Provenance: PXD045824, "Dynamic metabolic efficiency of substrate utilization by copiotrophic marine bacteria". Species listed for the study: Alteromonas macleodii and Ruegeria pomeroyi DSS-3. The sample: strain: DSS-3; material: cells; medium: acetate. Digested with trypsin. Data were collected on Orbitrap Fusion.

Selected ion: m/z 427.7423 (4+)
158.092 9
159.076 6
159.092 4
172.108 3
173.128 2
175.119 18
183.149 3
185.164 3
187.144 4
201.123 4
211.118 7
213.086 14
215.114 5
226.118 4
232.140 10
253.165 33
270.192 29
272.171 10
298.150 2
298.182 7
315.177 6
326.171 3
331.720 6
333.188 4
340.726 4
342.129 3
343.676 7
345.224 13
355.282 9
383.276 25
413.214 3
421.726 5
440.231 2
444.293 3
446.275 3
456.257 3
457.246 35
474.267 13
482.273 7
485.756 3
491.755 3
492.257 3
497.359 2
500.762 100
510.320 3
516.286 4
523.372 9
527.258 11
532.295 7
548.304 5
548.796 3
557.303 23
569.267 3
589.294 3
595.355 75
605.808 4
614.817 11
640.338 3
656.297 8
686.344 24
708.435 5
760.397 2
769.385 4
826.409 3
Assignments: 175.119 y1 +R, 232.140 y2 +G, 345.224 y3 +I, 474.267 y4 +E, 589.294 y5 +D, 686.344 y6 +P, 343.676 y6(2+), 421.726 y7(2+) +R, 457.246 y8(2+) +A, 500.762 y9(2+) +S, 557.303 y10(2+) +L, 614.817 y11(2+) +D, 532.295 y14(3+) +RIP, 270.192 b2 +IR, 383.276 b3 +I, 595.355 b5 +PD, 298.182 b5(2+), 708.435 b6 +L, 158.092 y1-NH3, 215.114 y2-NH3, 456.257 y4-H2O, 413.214 y7-NH3(2+), 491.755 y9-H2O(2+), 548.304 y10-H2O(2+), 605.808 y11-H2O(2+), 253.165 b2-NH3, 355.282 a3, 159.076 internal SA, 173.128 internal LS-CO, 201.123 internal LS, 213.086 internal PD, 315.177 internal SAR, 326.171 internal IPD, 342.129 internal PDE, 482.273 internal RIPD, 640.338 internal PDLSAR, 492.257 y9-H2O(2+) iso1
Interpretation: IRIPDLSARPDEIGR
P(correct): 99%
Modifications: none
Calculated mass: 1706.9428 Da
Mass error: -1.6 ppm
Bonds covered: 14 of 14
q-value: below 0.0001
Source protein: histidine kinase (chvG, Q5LVJ0)
Species: Ruegeria pomeroyi
Order not shown by the fragments: none